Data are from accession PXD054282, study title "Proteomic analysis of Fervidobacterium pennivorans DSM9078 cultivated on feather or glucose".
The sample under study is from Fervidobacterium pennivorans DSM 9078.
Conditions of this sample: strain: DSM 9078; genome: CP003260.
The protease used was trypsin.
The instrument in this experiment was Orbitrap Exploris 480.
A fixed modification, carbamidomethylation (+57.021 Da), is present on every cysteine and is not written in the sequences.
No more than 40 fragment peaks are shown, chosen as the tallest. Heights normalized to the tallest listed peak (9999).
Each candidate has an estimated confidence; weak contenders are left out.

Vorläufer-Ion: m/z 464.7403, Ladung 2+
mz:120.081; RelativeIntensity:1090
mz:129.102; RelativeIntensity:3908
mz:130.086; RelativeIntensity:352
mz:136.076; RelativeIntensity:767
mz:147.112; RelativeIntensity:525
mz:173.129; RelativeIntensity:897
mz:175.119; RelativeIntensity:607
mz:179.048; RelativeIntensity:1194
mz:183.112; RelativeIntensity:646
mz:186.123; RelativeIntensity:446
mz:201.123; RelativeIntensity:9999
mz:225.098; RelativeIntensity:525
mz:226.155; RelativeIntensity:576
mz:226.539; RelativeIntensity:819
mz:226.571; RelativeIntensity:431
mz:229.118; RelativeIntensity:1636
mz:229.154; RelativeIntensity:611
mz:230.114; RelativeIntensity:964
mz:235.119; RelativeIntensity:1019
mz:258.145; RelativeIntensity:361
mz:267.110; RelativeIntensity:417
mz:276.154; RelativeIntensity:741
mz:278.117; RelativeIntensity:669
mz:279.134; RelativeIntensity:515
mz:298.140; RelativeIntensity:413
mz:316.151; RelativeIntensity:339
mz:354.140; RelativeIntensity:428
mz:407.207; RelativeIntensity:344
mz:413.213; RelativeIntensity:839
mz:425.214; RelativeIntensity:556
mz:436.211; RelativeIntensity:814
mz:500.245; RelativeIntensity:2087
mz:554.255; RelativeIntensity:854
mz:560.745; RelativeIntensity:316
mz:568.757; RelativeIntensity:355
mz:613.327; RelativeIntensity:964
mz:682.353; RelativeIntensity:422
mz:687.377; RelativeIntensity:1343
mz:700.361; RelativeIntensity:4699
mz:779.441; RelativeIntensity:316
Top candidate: DLSISHEK
P(correct): 0.50
Competing matches: DISISHEK (confidence 0.50)
I/L variants: identical fragment masses.
Precursor neutral mass: 927.466 Da
Assignments under the best match: y1-H2O (129.102); y1-NH3 (130.086); y1 (147.112); a2 (201.123); internal-SH (225.098); b2 (229.118); y2-H2O (258.145); internal-HE (267.110); y2 (276.154); b3-H2O (298.140); b3 (316.151); internal-SHE (354.140); y3 (413.213); internal-SISH (425.214); y4 (500.245); y5 (613.327); y6-H2O (682.353); y6 (700.361)